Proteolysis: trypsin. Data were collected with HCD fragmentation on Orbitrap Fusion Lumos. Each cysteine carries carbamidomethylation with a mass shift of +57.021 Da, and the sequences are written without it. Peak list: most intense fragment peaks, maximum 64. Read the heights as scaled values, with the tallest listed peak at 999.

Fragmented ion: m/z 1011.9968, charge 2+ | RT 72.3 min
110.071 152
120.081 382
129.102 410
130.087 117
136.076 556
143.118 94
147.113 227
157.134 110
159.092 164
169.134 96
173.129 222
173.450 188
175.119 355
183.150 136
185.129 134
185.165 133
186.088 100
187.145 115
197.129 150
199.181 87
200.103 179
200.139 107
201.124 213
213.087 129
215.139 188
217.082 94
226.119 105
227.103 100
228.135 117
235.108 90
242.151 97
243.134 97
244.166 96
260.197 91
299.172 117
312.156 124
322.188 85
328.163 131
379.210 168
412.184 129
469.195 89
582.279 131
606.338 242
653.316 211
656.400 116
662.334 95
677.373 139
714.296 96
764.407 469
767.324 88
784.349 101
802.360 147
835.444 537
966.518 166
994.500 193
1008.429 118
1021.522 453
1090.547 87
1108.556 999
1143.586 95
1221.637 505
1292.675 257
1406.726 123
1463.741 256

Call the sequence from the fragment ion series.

The precursor has m/z 1011.9968 and charge 2+, which gives a neutral mass of 2021.979 Da.

y ions in order from the C-terminus, measured from water plus a proton (19.018):
y1 175.119: +156.101 = R
y2 322.188: +147.069 = F
y3 379.210: +57.022 = G
y ion 606.338: +227.128 = maybe A + R, or L/I + N, or Q + V; order not shown
y ion 677.373: +71.035 = A
y ion 764.407: +87.034 = S
y ion 835.444: +71.037 = A
y ion 1021.522: +186.078 = W
y ion 1108.556: +87.034 = S
y ion 1221.637: +113.081 = L/I
y ion 1292.675: +71.038 = A
y ion 1406.726: +114.051 = N
y ion 1463.741: +57.015 = G
Spacing between the final y ion and MH+: 559.25 = residues left unassigned

b series from the N-terminal end, starting value H+ (1.007):
b2 215.139: +214.132 = maybe L/I + T; order not shown
b ion 802.360: +587.221 = residues left unassigned

Given the precursor mass, the b ion at 215.139 and the y ion at 1463.741 break bonds that are 345.11 apart: residues left unassigned

Sequence with mass gaps: (214.132 Da)(345.11 Da)GNALSWASA(227.128 Da)GFR. Leu and Ile weigh the same, so both are written L.

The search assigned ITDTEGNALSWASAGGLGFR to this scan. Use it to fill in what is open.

214.132: IT, 214.132 by calculation
345.11: DTE, 345.117 by calculation
227.128: GGL, 227.127 by calculation
Total: 2021.981 Da calculated, 2021.979 Da from the precursor.

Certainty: secure
Ions assigned:
ion	m/z
imm(F)	120.081
int AL-CO	157.134
imm(W)	159.092
int LS-CO	173.129
y1	175.119
int AL	185.129
int NA	186.088
a2	187.145
b2-H2O	197.129
int LS	201.124
b2	215.139
int TD	217.082
int GGL	228.135
int NAL	299.172
b3-H2O	312.156
y2	322.188
y3	379.210
y6	606.338
y7	677.373
b7-NH3	714.296
y8	764.407
b8-H2O	784.349
b8	802.360
y9	835.444
y10	1021.522
y11-H2O	1090.547
y11	1108.556
y12	1221.637
y13	1292.675
y14	1406.726
y15	1463.741